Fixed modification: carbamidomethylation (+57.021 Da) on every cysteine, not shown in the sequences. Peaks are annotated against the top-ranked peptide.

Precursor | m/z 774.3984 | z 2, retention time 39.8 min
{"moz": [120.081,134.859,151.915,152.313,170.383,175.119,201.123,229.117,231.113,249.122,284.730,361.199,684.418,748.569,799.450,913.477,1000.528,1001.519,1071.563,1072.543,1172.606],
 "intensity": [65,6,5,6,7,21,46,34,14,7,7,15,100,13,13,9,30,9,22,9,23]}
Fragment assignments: 175.119: y1 +R; 361.199: y2 +W; 684.418: y5 +PLL; 799.450: y6 +D; 913.477: y7 +N; 1000.528: y8 +S; 1071.563: y9 +A; 1172.606: y10 +T; 229.117: b2 +DL; 201.123: a2; 231.113: int(FT-H2O); 249.122: int(FT); 120.081: imm(F)
Suggested sequence: DLFTASNDPLLWR
P(correct): 0.99
Calculated monoisotopic mass: 1546.7780 Da
Precursor error: +2.7 ppm
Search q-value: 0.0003
Order not fixed by the main ion series: D1-L2, P9-L11

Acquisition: Cleavage enzyme: trypsin. The measurements used Q Exactive HF as the mass spectrometer and HCD for fragmentation.